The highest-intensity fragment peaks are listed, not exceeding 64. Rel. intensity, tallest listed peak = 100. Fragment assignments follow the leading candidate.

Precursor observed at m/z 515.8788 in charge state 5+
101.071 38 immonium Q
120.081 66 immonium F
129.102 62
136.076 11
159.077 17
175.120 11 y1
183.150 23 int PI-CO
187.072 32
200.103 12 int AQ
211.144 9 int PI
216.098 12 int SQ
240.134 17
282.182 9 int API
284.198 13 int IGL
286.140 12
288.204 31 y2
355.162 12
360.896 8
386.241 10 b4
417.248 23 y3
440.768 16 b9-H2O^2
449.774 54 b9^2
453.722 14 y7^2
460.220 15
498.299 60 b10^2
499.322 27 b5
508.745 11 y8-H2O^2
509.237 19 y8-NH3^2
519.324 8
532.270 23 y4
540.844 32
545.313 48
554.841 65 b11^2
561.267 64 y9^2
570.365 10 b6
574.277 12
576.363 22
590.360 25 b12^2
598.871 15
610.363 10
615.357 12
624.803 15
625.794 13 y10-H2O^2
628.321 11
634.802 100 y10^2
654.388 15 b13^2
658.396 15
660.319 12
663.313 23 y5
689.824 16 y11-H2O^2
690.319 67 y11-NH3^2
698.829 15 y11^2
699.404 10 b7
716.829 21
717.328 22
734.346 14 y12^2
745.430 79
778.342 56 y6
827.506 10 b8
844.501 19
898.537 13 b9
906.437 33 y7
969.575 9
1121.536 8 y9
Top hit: KSIGLAEKAPIAQFSQKDMDELR
Reliability: 50%
Competing matches: KSIGLAEKAPIAQFSQKDMDEIR, 50%
The sequence fits with Ile and with Leu.

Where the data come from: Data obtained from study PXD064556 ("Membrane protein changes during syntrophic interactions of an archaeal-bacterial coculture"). The study covers Nitratidesulfovibrio vulgaris str. Hildenborough and Methanococcus maripaludis S2. Sample conditions: treatment: monoculture; material: whole cells; medium: CCMA medium, anaerobic, 37 °C; time: stationary phase. Proteolysis: trypsin. The spectra come from Orbitrap Exploris 480, and fragmentation was by HCD.